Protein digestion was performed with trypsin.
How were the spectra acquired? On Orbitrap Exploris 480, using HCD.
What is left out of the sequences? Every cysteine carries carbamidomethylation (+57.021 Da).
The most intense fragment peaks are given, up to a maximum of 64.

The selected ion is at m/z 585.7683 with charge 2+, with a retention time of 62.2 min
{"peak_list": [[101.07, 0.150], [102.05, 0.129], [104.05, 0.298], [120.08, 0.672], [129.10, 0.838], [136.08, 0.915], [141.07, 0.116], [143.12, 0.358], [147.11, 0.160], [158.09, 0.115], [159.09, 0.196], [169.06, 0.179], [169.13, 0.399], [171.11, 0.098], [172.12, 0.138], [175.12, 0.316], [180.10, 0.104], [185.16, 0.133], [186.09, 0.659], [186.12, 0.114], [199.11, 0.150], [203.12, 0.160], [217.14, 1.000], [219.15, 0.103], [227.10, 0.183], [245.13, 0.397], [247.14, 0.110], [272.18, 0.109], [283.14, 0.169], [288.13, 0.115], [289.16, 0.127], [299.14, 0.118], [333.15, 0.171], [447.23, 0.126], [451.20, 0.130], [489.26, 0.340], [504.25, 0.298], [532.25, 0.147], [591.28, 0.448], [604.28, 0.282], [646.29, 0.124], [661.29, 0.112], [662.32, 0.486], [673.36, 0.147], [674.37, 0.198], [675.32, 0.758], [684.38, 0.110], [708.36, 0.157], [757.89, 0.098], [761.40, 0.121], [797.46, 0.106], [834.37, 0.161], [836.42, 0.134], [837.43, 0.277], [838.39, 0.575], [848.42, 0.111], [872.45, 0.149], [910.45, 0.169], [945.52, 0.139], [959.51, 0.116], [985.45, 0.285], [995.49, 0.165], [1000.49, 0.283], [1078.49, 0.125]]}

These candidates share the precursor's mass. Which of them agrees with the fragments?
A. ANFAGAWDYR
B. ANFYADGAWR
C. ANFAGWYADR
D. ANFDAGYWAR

B, which is ANFYADGAWR.

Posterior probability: 0.99
Ion assignments: {"120.08": "immonium F", "136.08": "immonium Y", "158.09": "a2", "159.09": "immonium W", "169.06": "b2-NH3", "175.12": "y1", "186.09": "b2", "333.15": "b3", "489.26": "y4", "604.28": "y5", "675.32": "y6", "838.39": "y7", "985.45": "y8"}
Likely interfering peptide: MLAGKPYFSVASGGGTGR, 3+, precursor 585.97. Ions: b2 245.13, y5 447.23, y6 504.25, y7 591.28, y8 662.32, b7 761.40, y10 848.42, b9 995.49